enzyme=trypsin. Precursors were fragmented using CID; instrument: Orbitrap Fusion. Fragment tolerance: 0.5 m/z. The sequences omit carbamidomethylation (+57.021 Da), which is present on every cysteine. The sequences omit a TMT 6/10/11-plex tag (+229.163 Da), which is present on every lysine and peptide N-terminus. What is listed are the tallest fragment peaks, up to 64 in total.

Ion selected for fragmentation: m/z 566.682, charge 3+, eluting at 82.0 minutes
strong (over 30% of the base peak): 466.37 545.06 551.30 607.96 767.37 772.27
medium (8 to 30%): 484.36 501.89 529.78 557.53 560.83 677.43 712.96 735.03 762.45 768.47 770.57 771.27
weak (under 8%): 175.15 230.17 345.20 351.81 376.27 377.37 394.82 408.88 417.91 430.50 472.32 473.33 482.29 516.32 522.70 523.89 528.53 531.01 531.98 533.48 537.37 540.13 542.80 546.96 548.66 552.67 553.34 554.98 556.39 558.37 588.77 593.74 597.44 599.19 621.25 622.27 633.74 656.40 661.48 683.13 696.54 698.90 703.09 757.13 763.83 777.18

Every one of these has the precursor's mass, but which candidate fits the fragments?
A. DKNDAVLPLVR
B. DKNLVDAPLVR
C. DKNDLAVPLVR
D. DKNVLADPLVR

A.

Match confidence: 99%
Peaks accounted for:
y1 175.15
b1 345.20
y4-18 or b4(2+) 466.37
y4 484.36
b5(2+) 501.89
b6(2+) 551.30
parent-18(3+) 560.83
y5 597.44
b7(2+) 607.96
y10(2+) 677.43
y6 696.54
b9(2+) 712.96
b10(2+) 762.45
y7 767.37
y7 M+1 768.47